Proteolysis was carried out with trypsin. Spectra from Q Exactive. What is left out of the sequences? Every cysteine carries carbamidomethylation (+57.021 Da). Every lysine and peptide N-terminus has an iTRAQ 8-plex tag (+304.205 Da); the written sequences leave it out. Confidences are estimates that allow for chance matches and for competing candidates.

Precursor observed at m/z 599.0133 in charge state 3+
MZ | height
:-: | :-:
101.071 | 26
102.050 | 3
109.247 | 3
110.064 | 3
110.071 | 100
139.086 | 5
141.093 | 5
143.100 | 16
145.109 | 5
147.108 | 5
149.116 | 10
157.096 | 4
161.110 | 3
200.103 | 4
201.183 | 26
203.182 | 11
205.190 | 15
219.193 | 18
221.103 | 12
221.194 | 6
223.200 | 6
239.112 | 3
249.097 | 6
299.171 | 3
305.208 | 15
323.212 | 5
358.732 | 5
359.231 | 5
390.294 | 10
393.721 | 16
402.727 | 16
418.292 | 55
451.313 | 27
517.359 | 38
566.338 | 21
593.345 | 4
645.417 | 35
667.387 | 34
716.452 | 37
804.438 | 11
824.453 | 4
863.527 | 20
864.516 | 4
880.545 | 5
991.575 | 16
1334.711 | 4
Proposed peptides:
* LVQAFQHTDK: 99%
Chemical formula: C67[13C]14H131N21[15N]2O22; Mass error: -3.8 ppm; Cleavages seen: 9 of 9; Protein match: Peroxiredoxin-2 (NKEF-B, A0A0F6MVY1); Neutral mass: 1794.018 Da; Order taken from the database: none
Marked peaks: imm. Q = 101.07, imm. H = 110.07, QA internal = 200.10, HT-H2O internal = 221.10, HT internal = 239.11, cleaved tag = 305.21, a1 = 390.29, y4-H2O²⁺ = 393.72, y4²⁺ = 402.73, b1 = 418.29, y1 = 451.31, b2 = 517.36, y2 = 566.34, b3 = 645.42, y3 = 667.39, b4 = 716.45, y4 = 804.44, b5 = 863.53, b6 = 991.58